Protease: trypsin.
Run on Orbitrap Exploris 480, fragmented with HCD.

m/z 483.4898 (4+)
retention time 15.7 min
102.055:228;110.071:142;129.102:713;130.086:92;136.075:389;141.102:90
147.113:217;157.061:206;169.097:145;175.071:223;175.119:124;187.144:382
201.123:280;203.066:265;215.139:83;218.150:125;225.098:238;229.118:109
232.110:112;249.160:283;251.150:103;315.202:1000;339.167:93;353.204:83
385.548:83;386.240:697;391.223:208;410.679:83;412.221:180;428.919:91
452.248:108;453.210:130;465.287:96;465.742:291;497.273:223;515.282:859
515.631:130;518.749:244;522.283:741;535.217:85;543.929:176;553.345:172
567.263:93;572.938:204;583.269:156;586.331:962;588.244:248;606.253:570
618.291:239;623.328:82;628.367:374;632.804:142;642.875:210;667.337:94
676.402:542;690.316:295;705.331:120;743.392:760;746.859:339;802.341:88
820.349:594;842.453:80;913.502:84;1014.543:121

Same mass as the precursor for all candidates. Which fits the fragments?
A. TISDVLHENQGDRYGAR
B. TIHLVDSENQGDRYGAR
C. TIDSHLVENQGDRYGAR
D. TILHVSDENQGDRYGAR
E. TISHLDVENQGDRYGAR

Best fit: E

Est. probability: 99%
Fragment annotation:
102.055	immonium E
110.071	immonium H
136.075	immonium Y
175.119	y1
187.144	a2
215.139	b2
453.210	y8-NH3 2+
518.749	y9 2+
543.929	y14 3+
572.938	y15 3+
583.269	y10 2+
632.804	y11 2+
667.337	b6
690.316	y12 2+
746.859	y13 2+
Looks chimeric with: SDCKTAVDLEAPAK, 3+, precursor 483.24. Ions: y1 147.113, b2 203.066, y2 218.150, y3 315.202, y4 386.240, y5 515.282, b5 535.217, b6 606.253, y6 628.367, y7 743.392, b8 820.349, y9 913.502, y10 1014.543